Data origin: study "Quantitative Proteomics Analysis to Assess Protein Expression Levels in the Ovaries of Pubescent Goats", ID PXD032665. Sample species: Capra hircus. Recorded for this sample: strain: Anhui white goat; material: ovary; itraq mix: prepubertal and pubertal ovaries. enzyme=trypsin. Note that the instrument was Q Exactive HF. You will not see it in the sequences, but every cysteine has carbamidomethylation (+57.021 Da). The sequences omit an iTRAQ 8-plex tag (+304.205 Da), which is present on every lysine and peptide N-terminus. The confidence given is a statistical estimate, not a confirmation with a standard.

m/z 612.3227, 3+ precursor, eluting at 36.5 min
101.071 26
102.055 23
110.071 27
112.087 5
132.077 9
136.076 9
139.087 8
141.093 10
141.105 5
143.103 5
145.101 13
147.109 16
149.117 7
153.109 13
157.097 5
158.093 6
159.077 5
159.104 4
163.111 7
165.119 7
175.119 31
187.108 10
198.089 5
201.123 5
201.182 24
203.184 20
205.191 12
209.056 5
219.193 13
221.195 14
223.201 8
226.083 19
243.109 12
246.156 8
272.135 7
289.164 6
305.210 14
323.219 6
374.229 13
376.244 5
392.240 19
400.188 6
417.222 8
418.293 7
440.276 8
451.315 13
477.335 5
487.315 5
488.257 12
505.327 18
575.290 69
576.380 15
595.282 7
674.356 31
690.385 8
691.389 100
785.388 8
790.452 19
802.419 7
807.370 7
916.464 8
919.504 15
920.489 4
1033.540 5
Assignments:
| m/z | ion |
|---|---|
| 175.119 | y_1 +R |
| 289.164 | y_2 +N |
| 417.222 | y_3 +Q |
| 488.257 | y_4 +A |
| 575.290 | y_5 +S |
| 674.356 | y_6 +V |
| 802.419 | y_7 +Q |
| 916.464 | y_8 +N |
| 392.240 | b_1 +S |
| 505.327 | b_2 +L |
| 691.389 | b_4 +AD |
| 790.452 | b_5 +V |
| 919.504 | b_6 +E |
| 1033.540 | b_7 +N |
| 158.093 | y_1-NH3 |
| 272.135 | y_2-NH3 |
| 400.188 | y_3-NH3 |
| 785.388 | y_7-NH3 |
| 487.315 | b_2-H2O |
| 477.335 | a_2 |
| 159.077 | int(SA) |
| 187.108 | int(VS) |
| 243.109 | int(NQ) |
| 101.071 | Imm-Q |
| 102.055 | Imm-E |
| 112.087 | Imm-R-NH3 |
| 305.210 | cleaved tag |
Top hit: SLADVENQVSAQNR
Conf.: 0.99
Modified residues: only the fixed ones; Formula: C68[13C]7H127N24[15N]O28; Error: -1.4 ppm; Matched intensity: 56%; Precursor neutral mass: 1833.946 Da